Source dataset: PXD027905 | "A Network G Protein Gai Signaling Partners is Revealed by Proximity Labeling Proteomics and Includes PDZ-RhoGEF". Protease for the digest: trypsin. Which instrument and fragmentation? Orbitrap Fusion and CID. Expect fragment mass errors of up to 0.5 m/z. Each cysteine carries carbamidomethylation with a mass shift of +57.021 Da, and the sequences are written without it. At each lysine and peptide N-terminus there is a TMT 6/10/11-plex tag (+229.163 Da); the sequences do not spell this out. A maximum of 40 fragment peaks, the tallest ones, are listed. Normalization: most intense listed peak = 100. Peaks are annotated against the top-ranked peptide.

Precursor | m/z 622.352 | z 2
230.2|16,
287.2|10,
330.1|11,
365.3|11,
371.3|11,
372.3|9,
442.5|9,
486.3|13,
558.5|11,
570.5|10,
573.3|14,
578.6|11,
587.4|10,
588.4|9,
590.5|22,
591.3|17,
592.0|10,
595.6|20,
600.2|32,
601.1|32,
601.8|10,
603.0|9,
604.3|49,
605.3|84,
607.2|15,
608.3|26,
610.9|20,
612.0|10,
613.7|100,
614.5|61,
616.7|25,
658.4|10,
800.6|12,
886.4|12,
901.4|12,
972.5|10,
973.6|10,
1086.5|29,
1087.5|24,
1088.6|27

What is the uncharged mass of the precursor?
1242.689 Da, found by subtracting 1.00728 from the m/z and multiplying the difference by 2.

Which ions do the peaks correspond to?
- b1, 287.2
- a2, 330.1
- b3, 486.3
- b4, 587.4
- parent-H2O(2+), 613.7
- b5, 658.4
- b7, 800.6
- y9, 886.4
- b8, 901.4
- b9, 972.5

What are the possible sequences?
#1 GAQTAAATAPR (very high, 99%)